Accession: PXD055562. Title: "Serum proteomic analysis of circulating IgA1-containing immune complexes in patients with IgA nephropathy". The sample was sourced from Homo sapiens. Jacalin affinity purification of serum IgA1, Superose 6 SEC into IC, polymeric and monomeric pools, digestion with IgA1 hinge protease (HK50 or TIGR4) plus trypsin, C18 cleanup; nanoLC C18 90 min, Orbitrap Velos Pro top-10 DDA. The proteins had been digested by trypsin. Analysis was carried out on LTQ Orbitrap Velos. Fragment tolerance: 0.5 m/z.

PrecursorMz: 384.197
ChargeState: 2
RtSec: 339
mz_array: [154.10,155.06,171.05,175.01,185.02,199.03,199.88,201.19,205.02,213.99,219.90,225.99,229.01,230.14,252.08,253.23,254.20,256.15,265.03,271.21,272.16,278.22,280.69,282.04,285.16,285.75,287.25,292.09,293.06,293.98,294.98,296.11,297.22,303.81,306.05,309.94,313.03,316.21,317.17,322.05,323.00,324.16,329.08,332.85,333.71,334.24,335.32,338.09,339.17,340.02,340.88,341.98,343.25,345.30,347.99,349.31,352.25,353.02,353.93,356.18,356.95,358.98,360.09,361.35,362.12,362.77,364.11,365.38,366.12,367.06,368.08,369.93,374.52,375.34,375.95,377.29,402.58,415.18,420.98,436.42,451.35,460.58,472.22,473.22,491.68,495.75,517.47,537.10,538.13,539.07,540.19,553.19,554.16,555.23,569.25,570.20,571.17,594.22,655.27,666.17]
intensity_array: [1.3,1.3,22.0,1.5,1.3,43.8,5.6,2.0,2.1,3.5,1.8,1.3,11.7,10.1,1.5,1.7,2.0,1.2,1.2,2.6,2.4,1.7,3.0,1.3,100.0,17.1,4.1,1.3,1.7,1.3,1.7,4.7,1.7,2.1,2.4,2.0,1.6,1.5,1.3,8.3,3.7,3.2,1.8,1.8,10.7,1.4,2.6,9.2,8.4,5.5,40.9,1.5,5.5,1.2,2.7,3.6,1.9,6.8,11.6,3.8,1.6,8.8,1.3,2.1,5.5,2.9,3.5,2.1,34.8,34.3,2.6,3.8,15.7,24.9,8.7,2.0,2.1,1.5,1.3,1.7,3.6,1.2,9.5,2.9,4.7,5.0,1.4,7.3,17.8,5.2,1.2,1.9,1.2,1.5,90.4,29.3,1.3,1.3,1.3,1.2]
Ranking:
#1 TPPPCPR [99%]
PTMs: none; Formula: C33H54N10O9S; Calculated monoisotopic mass: 766.3796 Da; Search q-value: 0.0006; Taxon: Homo sapiens; Residues the ladder does not order: P4-R7
Annotation:
- 285.16: y5++
- 569.25: y5
- 199.03: b2
- 570.20: y5 isotope
- 171.05: a2
- 333.71: y6++
- 472.22: y4
- 296.11: b3
- 473.22: y4 isotope
- 254.20: y2-H2O